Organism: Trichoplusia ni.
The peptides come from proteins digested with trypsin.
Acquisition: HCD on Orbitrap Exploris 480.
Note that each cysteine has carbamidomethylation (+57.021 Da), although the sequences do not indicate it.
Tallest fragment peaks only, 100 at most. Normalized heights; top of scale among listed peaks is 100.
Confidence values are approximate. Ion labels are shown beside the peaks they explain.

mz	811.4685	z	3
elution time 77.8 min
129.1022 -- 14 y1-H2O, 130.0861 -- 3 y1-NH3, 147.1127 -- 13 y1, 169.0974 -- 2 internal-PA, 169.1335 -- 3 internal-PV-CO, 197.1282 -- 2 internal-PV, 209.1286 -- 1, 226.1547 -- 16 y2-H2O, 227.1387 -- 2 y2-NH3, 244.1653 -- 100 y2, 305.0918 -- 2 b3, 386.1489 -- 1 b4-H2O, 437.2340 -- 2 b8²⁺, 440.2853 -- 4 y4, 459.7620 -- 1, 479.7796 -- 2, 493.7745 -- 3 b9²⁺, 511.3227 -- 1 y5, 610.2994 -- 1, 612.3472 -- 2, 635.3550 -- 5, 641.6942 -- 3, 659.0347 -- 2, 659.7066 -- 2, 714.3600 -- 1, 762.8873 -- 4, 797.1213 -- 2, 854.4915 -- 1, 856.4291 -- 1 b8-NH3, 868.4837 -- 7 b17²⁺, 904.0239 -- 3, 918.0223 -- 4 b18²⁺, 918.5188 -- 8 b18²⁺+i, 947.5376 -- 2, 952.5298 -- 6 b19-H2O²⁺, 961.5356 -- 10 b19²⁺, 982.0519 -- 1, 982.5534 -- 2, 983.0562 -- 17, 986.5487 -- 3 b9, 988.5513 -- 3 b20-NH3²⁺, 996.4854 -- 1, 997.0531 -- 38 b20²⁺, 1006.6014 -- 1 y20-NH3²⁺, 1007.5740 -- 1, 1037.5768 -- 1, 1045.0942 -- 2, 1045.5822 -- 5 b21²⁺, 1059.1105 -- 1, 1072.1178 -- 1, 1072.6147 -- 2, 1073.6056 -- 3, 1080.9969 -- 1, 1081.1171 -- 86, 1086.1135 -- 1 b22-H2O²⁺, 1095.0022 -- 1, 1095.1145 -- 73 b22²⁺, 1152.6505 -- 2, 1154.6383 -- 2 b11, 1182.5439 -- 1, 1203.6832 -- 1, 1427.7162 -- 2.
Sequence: CGSVTVRLIPAPRGTGIVSAPVPK, 90%
Modifications: only the fixed ones; Molecular formula: C107H186N32O30S; Error: +4.2 ppm; Intensity explained: 67%; From protein: Small ribosomal subunit protein uS5 (LOC113507345, A0A7E5WYR8); Residues: 178-201; Protein's organism: Trichoplusia ni; Measured neutral mass: 2431.384 Da; Order not fixed by the main ion series: C1-S3, V4-L8, P10-A11, P12-I17